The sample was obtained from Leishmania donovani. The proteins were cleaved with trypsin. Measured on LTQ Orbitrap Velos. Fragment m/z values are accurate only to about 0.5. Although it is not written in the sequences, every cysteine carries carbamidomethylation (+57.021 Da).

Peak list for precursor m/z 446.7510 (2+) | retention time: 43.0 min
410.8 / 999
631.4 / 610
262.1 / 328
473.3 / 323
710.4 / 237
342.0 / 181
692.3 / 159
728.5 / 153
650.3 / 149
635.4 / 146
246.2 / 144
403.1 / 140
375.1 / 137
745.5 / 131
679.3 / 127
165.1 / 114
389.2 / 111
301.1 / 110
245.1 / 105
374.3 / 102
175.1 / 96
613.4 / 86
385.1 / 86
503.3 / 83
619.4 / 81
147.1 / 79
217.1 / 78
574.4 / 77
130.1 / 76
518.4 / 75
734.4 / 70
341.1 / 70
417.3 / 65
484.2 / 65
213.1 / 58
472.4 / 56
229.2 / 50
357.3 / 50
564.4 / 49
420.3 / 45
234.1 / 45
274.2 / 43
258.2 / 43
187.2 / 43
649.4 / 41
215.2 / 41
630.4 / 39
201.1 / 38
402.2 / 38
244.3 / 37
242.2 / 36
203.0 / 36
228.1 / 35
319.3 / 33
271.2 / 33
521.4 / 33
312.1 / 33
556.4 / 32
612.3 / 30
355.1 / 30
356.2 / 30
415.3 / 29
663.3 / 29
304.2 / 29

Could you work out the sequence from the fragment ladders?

With a charge of 2+, the precursor at m/z 446.7510 amounts to 891.487 Da as a neutral molecule.

y series, read from the C-terminus, starting from water plus a proton (19.018):
y1 147.1: +128.1 = K/Q
y2 246.2: +99.1 = V
y3 374.3: +128.1 = K/Q
y4 473.3: +99.0 = V
y5 574.4: +101.1 = T
y6 631.4: +57.0 = G
y7 745.5: +114.1 = N
Taking the last y ion from MH+ leaves 147.0 = F

From the N-terminus, the b series, with one proton (1.007) as its origin:
b2 262.1: +261.1 = possibly C(+57.02) + T, or F + N, or M(+15.99) + N (order not shown)
b3 319.3: +57.2 = G
b4 420.3: +101.0 = T

The peptide that matches is FNGTVQVK, with a calculated mass of 891.481 Da. Caveat: nothing in these steps tells K from Q.

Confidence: 0.99
Labelled peaks:
* 147.1 = y1
* 246.2 = y2
* 374.3 = y3
* 473.3 = y4
* 574.4 = y5
* 631.4 = y6
* 745.5 = y7
* 262.1 = b2
* 319.3 = b3
* 420.3 = b4
* 130.1 = y1-NH3
* 229.2 = y2-NH3
* 357.3 = y3-NH3
* 556.4 = y5-H2O
* 613.4 = y6-H2O
* 245.1 = b2-NH3
* 301.1 = b3-H2O
* 402.2 = b4-H2O
* 403.1 = b4-NH3
* 630.4 = b6-NH3
* 234.1 = a2
* 619.4 = a6
* 728.5 = b7-H2O or y7-NH3